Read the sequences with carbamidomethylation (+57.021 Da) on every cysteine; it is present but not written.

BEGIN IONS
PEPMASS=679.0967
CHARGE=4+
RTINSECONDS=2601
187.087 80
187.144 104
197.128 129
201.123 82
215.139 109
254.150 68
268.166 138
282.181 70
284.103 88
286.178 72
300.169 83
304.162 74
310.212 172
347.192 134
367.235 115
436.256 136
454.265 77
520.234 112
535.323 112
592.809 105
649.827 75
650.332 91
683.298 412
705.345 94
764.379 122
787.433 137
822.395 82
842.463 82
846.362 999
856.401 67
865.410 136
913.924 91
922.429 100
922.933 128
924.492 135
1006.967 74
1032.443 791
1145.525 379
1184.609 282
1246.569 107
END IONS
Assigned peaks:
m/z 347.192: y3 +AEK
m/z 787.433: y7
m/z 924.492: y8 +H
m/z 1184.609: y10 +PY
m/z 592.809: y10(2+)
m/z 649.827: y11(2+) +N
m/z 764.379: y13(2+) +TQ
m/z 865.410: y15(2+) +SD
m/z 922.429: y16(2+) +N
m/z 286.178: b3 +LAT
m/z 705.345: y12-NH3(2+)
m/z 856.401: y15-H2O(2+)
m/z 913.924: y16-NH3(2+)
m/z 1006.967: y17-NH3(2+)
m/z 268.166: b3-H2O
m/z 367.235: b4-H2O
m/z 650.332: y11(2+)+i
m/z 922.933: y16(2+)+i
Proposed peptide: LATVISVWNSDTQNPYHQQALAEK (prob. 90%)
Mods: none; Mass error: +2.6 ppm; Cleavages seen: 9 of 23; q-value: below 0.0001; Protein match: Gem-associated protein 4 (GEMIN4, P57678); Position in protein: 269-292; Observed mass: 2712.358 Da; Residues the ladder does not order: L1-T3, V4-W8, S10-D11, T12-Q13, P15-Y16, Q18-L21, A22-K24

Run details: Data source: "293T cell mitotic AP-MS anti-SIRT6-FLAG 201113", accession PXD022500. Sample species: Homo sapiens. The sample: strain: HEK293T; material: cells; treatment: paclitaxel (mitotic arrest); time: mitosis; medium: DMEM with 10% fetal bovine serum; extract: anti-FLAG immunoprecipitation, in-gel digest. Enzymatic digestion was performed using trypsin. Tandem mass spectra were obtained on Q Exactive HF by means of HCD fragmentation.